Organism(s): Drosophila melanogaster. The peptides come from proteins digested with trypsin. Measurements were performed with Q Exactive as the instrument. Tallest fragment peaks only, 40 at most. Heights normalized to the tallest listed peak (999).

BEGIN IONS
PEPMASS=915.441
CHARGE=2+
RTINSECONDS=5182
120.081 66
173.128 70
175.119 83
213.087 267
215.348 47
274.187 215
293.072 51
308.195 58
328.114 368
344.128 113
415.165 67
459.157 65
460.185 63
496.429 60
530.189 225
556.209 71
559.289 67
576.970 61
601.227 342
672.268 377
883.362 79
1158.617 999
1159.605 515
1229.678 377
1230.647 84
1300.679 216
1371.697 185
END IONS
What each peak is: 175.119 -> y1 +R | 274.187 -> y2 +V | 1158.617 -> y10 | 1300.679 -> y12 +AA | 213.087 -> b2 +DP | 328.114 -> b3 +D | 459.157 -> b4 +M | 530.189 -> b5 +A | 601.227 -> b6 +A | 672.268 -> b7 +A | 344.128 -> int(PDM) | 415.165 -> int(PDMA)
Best hit: DPDMAAAPILVMESDVR
Confidence in the match: almost certain
Elemental formula: C77H128N20O27S2; Calculated monoisotopic mass: 1828.8699 Da; Bonds covered: 8 of 16; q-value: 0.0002; Precursor neutral mass: 1828.867 Da; Order not fixed by the main ion series: D1-P2, P8-D15